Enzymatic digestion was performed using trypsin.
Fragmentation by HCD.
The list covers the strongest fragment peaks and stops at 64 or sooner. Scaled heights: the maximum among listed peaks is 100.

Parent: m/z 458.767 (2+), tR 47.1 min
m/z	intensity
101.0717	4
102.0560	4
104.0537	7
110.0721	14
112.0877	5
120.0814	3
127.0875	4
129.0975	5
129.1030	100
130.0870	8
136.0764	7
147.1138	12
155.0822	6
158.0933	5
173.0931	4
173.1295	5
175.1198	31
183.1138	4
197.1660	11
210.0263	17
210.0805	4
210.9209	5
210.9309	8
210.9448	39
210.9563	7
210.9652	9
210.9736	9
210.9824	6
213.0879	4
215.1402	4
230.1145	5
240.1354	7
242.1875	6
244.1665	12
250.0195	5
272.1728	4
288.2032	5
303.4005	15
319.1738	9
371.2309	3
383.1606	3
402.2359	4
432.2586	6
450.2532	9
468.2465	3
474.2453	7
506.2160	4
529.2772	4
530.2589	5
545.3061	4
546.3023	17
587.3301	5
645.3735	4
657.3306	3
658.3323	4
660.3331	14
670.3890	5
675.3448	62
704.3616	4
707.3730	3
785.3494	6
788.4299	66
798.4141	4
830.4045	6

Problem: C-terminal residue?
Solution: Arginine, written R.

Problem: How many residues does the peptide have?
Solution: It has 8 residues.

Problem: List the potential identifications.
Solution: KLENLGSR [high]

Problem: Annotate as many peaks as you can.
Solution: 102.06 [E immonium], 112.09 [R-NH3 immonium], 158.09 [y1-NH3], 175.12 [y1], 242.19 [b2], 319.17 [y3], 371.23 [b3], 432.26 [y4], 450.25 [parent-NH3²⁺], 468.25 [b4-NH3], 529.28 [y5-NH3], 546.30 [y5], 657.33 [y6-H2O], 675.34 [y6], 788.43 [y7]

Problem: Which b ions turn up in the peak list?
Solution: b2 and b3.